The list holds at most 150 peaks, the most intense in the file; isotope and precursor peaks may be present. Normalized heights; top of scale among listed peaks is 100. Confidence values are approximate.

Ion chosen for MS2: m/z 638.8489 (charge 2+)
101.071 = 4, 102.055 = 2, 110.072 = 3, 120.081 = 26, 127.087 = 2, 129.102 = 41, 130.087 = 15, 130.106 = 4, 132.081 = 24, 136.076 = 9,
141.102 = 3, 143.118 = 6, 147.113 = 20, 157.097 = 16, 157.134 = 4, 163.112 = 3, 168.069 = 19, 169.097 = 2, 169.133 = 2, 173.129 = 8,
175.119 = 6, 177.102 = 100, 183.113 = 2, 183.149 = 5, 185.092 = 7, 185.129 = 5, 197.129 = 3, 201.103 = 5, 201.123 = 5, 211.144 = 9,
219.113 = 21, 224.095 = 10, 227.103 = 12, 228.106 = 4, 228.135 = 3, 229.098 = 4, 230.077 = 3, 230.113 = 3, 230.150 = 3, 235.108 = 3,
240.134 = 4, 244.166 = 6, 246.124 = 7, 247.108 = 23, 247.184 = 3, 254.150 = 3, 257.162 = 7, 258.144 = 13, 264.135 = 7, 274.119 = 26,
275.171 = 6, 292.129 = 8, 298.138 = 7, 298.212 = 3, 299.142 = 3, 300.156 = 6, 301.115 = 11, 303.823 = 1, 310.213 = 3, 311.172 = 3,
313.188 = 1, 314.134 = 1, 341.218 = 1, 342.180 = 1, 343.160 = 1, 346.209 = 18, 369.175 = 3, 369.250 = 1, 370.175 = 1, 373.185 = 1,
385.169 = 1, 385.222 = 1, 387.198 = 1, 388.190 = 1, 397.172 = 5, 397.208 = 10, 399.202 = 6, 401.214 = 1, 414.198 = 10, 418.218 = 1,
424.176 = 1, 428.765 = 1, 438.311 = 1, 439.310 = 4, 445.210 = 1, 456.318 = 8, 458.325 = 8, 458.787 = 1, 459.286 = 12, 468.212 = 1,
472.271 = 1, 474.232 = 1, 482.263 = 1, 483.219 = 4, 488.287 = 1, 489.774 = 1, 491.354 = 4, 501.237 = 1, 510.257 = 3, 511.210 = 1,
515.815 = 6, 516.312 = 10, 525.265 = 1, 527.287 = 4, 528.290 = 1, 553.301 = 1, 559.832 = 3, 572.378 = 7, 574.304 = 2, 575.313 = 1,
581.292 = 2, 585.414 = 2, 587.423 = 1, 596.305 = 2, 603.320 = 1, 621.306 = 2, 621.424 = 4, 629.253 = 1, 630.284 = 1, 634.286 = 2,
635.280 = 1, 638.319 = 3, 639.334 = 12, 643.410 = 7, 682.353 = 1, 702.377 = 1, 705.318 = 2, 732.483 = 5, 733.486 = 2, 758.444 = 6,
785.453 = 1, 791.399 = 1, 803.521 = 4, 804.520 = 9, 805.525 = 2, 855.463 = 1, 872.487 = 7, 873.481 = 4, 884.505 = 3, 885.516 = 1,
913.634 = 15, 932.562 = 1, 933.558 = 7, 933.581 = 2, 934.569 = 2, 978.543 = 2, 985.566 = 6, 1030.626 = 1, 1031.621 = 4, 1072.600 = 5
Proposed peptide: (cam)-FSLNDALLAQK, probability 90%
Explained intensity: 43%
Cleavages seen: 9 of 10
Protein match: Interferon gamma inducible protein 47 (Ifi47, Q99M59)
Residues: 165-175
Protein's organism: Mus musculus
Observed mass: 1275.683 Da
Order taken from the database: none
Fragment annotation: imm. Q at 101.071, imm. F at 120.081, y1-18 at 129.102, y1-17 at 130.087, y1-18 isotope at 130.106, y1 at 147.113, a1 at 177.102, y2-18 at 257.162, y2-17 at 258.144, a2 at 264.135, b2-18 at 274.119, y2 at 275.171, b2 at 292.129, int ALL at 298.212, int DAL at 300.156, int NDA at 301.115, int LAQ at 313.188, int LND at 343.160, y3 at 346.209, int ALLA at 369.250, b3-18 at 387.198, int LNDA at 414.198, y5 at 572.378, b5 at 634.286, y6 at 643.410, b6 at 705.318, y7 at 758.444, y8-17 at 855.463, y8 at 872.487, y9 at 985.566, y10 at 1072.600

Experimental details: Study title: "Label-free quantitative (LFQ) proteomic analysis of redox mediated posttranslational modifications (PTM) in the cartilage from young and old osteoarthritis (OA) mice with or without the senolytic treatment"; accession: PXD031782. Sample: Mus musculus. Sample details: strain: C57BL/6; material: knee joint cartilage; health: osteoarthritis (anterior cruciate ligament transection). Enzyme used for proteolysis: trypsin. Spectra were acquired on Q Exactive HF.